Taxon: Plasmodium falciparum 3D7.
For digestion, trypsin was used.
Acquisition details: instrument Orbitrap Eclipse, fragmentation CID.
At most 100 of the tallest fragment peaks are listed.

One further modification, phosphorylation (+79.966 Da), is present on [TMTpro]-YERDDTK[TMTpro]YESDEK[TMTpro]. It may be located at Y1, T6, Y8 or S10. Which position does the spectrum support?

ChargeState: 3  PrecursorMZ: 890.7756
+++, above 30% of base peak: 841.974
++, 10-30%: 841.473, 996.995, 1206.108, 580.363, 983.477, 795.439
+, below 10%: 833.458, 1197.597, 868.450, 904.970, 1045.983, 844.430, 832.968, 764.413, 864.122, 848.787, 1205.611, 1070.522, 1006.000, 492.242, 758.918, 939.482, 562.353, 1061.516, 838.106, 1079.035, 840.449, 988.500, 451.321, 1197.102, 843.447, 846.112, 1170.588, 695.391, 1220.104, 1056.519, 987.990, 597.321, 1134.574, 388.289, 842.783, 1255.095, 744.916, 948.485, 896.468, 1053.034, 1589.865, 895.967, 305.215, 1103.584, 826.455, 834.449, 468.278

S10 fits b8^2 at 840.449 and b9^2 at 904.970; the alternative, Y8, fails to. Evidence: b7^2 at 758.918, b8^2 at 840.449 and b9^2 at 904.970. Fits S10. Does not fit T6. Modification at S10 explains b4 at 868.450, b9^2 at 904.970 and b5 at 983.477; modification at Y1 does not. S10 is the modified position, so the peptide reads [TMTpro]-YERDDTK[TMTpro]YES[Phospho]DEK[TMTpro].

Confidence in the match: confident
Annotation:
997.00: b11-H3PO4^2
580.36: y2
983.48: b5
795.44: y8-H3PO4^2
868.45: b4
904.97: b9^2
1045.98: b11^2
844.43: y8^2
764.41: y4-H3PO4
492.24: b5^2
758.92: b7^2
939.48: b10-H3PO4^2
562.35: y2-H2O
1061.52: b12-H3PO4^2
840.45: b8^2
451.32: y1
695.39: y3
1056.52: y6-H3PO4
597.32: b2
744.92: y7-H3PO4^2
896.47: b9-H2O^2+i
1053.03: y12-H3PO4^2
1589.87: y8-H3PO4
895.97: b9-H2O^2
305.22: tag ion
468.28: b1